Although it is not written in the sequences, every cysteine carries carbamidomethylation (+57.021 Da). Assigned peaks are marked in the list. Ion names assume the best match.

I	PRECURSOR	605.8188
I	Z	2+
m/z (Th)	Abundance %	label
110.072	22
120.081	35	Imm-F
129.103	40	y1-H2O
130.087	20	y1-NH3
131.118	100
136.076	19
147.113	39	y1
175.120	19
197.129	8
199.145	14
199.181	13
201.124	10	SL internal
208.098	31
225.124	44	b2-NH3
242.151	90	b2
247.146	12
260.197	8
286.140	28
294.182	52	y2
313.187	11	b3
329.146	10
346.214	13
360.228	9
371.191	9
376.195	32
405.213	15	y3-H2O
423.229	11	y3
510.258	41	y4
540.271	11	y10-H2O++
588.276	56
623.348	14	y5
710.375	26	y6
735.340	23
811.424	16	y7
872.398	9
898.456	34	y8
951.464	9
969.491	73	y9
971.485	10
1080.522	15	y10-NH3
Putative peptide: LQASTSLSEFK - 0.99
Calculated mass: 1209.6241 Da | Precursor mass error: -0.9 ppm | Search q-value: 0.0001 | Protein: Protein arg-6, mitochondrial (arg-6, P54898) | Protein's organism: Neurospora crassa

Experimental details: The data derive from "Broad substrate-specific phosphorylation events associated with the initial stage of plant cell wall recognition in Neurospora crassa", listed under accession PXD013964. The sample was taken from Neurospora crassa. Sample details: strain: FGSC 2489; genotype: wild type; medium: Vogel's salts, pre-grown on 2% sucrose; treatment: D-xylose; dose: 2 mM; time: 2 minute. Digestion: trypsin. What were the spectra measured on? Q Exactive.